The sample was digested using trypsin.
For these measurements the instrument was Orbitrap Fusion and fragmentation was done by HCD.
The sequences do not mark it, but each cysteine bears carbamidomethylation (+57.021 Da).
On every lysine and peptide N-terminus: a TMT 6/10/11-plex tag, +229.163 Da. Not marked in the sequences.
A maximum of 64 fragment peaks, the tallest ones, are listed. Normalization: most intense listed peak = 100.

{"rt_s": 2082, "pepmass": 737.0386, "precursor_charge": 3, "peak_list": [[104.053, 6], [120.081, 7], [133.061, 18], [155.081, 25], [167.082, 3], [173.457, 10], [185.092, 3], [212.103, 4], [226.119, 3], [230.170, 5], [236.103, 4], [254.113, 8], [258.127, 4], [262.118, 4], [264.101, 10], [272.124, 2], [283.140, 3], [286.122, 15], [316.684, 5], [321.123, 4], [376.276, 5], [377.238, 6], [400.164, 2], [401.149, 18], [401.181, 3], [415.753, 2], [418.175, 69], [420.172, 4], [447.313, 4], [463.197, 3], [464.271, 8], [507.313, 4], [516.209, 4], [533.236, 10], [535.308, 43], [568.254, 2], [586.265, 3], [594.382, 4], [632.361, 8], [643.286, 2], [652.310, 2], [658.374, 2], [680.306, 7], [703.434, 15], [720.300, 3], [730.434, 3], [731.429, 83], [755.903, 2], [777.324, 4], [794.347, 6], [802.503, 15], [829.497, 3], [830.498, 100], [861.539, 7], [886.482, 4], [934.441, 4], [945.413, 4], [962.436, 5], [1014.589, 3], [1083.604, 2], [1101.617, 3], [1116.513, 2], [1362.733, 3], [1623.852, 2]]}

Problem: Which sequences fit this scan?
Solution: FSAPVVPSSFNFGGPAPGMN
Probability: 0.99
Alternative assignments: none

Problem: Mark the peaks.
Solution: 104.053 imm. M, 120.081 imm. F, 133.061 y1+, 155.081 int GP, 167.082 int PS-H2O, 185.092 int PS, 212.103 int GGP, 226.119 int GPA, 230.170 cleaved tag, 254.113 int PSS-H2O, 262.118 int FN, 264.101 y2+, 272.124 int PSS, 283.140 int GGPA, 286.122 int PGM, 321.123 y3+, 377.238 b1+, 400.164 y4-H2O+, 401.149 y4-NH3+, 418.175 y4+, 464.271 b2+, 507.313 a3+, 533.236 int PSSFN, 535.308 b3+, 586.265 y6+, 632.361 b4+, 643.286 y7+, 680.306 int PSSFNF, 703.434 a5+, 731.429 b5+, 802.503 a6+, 830.498 b6+, 1014.589 b8+, 1083.604 b9-H2O+, 1101.617 b9+, 1362.733 b11+